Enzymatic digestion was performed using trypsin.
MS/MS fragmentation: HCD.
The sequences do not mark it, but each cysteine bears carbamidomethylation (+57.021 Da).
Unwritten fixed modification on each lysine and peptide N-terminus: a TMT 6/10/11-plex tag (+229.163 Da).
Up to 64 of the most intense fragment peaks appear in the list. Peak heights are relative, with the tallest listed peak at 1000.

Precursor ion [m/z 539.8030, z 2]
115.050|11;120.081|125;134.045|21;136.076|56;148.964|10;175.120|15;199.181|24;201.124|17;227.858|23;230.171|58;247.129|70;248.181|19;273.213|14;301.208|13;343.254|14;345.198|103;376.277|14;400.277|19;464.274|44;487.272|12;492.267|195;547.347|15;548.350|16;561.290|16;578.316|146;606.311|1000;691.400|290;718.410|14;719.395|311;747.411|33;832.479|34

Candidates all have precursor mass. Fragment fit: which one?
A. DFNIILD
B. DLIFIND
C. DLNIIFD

Answer: A
Matched b and y ions stand at 7 for A, 2 for B and 2 for C.

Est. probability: 99%
Assignments: 134.045 y1 +D, 247.129 y2 +L, 345.198 b1 +D, 492.267 b2 +F, 606.311 b3 +N, 719.395 b4 +I, 832.479 b5 +I, 464.274 a2, 578.316 a3, 691.400 a4, 120.081 imm F, 230.171 intact tag